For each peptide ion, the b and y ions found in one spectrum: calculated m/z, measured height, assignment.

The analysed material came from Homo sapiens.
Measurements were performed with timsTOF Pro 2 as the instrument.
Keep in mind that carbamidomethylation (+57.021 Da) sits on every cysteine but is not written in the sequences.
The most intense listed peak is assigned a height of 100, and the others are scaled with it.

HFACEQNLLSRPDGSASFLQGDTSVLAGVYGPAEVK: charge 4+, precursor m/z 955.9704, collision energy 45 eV
[285.135, 74%] [b2];[375.224, 43%] [y3];[516.202, 68%] [b4];[543.314, 100%] [y5];[600.335, 73%] [y6];[601.843, 41%] [y12(2+)]
[645.245, 30%] [b5];[763.398, 100%] [y7];[784.867, 84%] [b13(2+)];[813.378, 34%] [b14(2+)];[856.894, 53%] [b15(2+)];[862.467, 40%] [y8]
[887.346, 45%] [b7];[919.488, 61%] [y9];[935.929, 79%] [b17(2+)];[990.525, 25%] [y10];[1000.431, 23%] [b8];[1009.463, 56%] [b18(2+)]
[1066.005, 65%] [b19(2+)];[1103.609, 48%] [y11];[1130.034, 61%] [b20(2+)];[1202.678, 35%] [y12];[1216.058, 81%] [b22(2+)];[1289.710, 31%] [y13]
[1359.632, 34%] [b25(2+)];[1524.786, 4%] [y30(2+)]

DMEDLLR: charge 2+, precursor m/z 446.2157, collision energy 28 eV
[288.203, 13%] [y2];[401.287, 40%] [y3];[516.314, 31%] [y4];[645.357, 100%] [y5];[776.397, 18%] [y6]

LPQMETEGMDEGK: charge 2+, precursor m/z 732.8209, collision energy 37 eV
[333.177, 61%] [y3];[339.203, 55%] [b3];[448.204, 48%] [y4];[579.244, 62%] [y5];[599.286, 43%] [b5];[636.266, 74%] [y6]
[765.308, 6%] [y7];[866.356, 90%] [y8];[995.399, 43%] [y9];[1017.438, 40%] [b9];[1126.439, 100%] [y10];[1254.498, 37%] [y11]

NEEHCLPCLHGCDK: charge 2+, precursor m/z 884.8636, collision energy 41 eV
[479.192, 85%] [y4];[510.194, 55%] [b4];[616.251, 33%] [y5];[670.225, 92%] [b5];[729.335, 90%] [y6];[783.309, 100%] [b6]
[986.418, 39%] [y8];[1153.476, 78%] [b9];[1259.533, 30%] [y10]

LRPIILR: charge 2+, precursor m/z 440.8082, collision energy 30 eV
[270.192, 12%] [b2];[367.245, 30%] [b3];[401.287, 28%] [y3];[480.329, 45%] [b4];[514.371, 16%] [y4];[593.413, 15%] [b5]
[611.424, 100%] [y5];[706.497, 22%] [b6];[767.525, 19%] [y6]

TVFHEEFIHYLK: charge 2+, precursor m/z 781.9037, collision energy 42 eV
[260.197, 36%] [y2];[423.260, 82%] [y3];[485.251, 79%] [b4];[560.319, 47%] [y4];[614.293, 46%] [b5];[673.403, 100%] [y5]
[743.336, 92%] [b6];[820.472, 68%] [y6];[890.404, 36%] [b7];[949.514, 77%] [y7];[1003.488, 13%] [b8];[1078.557, 59%] [y8]
[1140.547, 38%] [b9];[1215.616, 22%] [y9]

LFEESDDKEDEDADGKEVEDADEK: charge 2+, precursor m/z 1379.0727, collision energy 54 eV
[462.219, 37%] [y4];[577.246, 100%] [y5];[706.289, 95%] [y6];[721.304, 52%] [b6];[1119.516, 50%] [y10]

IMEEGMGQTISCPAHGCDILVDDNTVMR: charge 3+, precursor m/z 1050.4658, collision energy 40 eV
[306.159, 95%] [y2];[374.174, 54%] [b3];[405.228, 62%] [y3];[503.217, 92%] [b4];[560.238, 79%] [b5];[620.318, 86%] [y5]
[691.279, 72%] [b6];[735.345, 60%] [y6];[850.365, 7%] [b16(2+)];[850.372, 76%] [y7];[876.359, 93%] [b8];[906.922, 54%] [y16(2+)]
[949.441, 57%] [y8];[977.407, 43%] [b9];[1030.453, 79%] [y18(2+)];[1044.436, 60%] [b19(2+)];[1062.525, 32%] [y9];[1086.995, 71%] [y19(2+)]
[1090.491, 100%] [b10];[1100.978, 54%] [b20(2+)];[1175.609, 51%] [y10];[1201.548, 99%] [y21(2+)];[1230.059, 74%] [y22(2+)];[1324.090, 56%] [y24(2+)]
[1388.611, 53%] [y25(2+)];[1450.667, 86%] [y12]

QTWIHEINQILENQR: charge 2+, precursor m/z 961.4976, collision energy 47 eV
[416.193, 71%] [b3];[417.220, 59%] [y3];[529.277, 65%] [b4];[546.263, 100%] [y4];[659.347, 90%] [y5];[666.336, 67%] [b5]
[795.378, 95%] [b6];[1014.533, 33%] [y8];[1127.617, 63%] [y9];[1506.802, 37%] [y12];[1619.818, 86%] [b13]

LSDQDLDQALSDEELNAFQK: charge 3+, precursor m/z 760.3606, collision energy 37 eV
[444.209, 60%] [b4];[493.277, 100%] [y4];[559.236, 85%] [b5];[607.320, 97%] [y5];[647.320, 75%] [y11(2+)];[672.320, 28%] [b6]
[787.347, 50%] [b7];[849.446, 60%] [y7];[978.489, 65%] [y8];[986.443, 89%] [b9];[1180.548, 40%] [y10];[1293.632, 21%] [y11]

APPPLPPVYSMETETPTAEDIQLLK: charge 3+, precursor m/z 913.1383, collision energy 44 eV
[363.203, 56%] [b4];[476.287, 100%] [b5];[501.340, 79%] [y4];[564.319, 59%] [y10(2+)];[573.340, 80%] [b6];[614.424, 49%] [y5]
[614.843, 66%] [y11(2+)];[729.451, 70%] [y6];[769.461, 28%] [b8];[858.493, 26%] [y7];[929.530, 23%] [y8];[932.524, 49%] [b9]
[1019.556, 31%] [b10];[1030.578, 49%] [y9];[1127.631, 44%] [y10];[1150.597, 13%] [b11];[1228.678, 38%] [y11];[1279.639, 5%] [b12]
[1357.721, 32%] [y12];[1610.777, 34%] [b15]